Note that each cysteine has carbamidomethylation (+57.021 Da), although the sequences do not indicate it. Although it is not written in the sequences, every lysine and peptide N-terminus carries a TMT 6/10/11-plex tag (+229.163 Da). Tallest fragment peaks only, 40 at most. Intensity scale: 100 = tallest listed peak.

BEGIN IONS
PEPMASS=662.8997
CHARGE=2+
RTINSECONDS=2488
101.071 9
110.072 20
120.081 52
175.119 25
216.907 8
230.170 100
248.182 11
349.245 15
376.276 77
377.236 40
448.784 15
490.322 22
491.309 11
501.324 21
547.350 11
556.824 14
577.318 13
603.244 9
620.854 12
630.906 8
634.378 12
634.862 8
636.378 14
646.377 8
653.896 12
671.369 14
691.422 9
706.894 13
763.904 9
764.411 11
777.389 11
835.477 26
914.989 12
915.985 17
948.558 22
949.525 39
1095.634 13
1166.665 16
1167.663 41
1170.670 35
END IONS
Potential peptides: {"FLGSSLDK": "99%"}
Mods: only the fixed ones | Molecular formula: C55[13C]8H103N11[15N]2O17 | Error: +3.4 ppm | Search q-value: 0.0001
Annotated peaks:
m/z 376.276: y1
m/z 491.309: y2
m/z 691.422: y4
m/z 835.477: y6
m/z 948.558: y7
m/z 377.236: b1
m/z 490.322: b2
m/z 547.350: b3
m/z 634.378: b4
m/z 949.525: b7
m/z 349.245: a1
m/z 653.896: precursor-H2O++
m/z 120.081: imm F
m/z 230.170: intact tag

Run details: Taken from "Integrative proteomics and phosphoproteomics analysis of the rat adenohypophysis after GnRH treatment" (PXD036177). The analysed material came from Rattus norvegicus. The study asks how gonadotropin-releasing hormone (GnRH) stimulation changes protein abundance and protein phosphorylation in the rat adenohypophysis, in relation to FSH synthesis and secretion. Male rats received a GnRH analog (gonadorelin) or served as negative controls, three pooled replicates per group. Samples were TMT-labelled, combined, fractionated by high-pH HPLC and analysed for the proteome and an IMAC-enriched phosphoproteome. Sample details: material: adenohypophysis; multiplexed conditions: negative control and GnRH (gonadorelin) treated. Proteolysis: trypsin. Instrument: Q Exactive HF, HCD.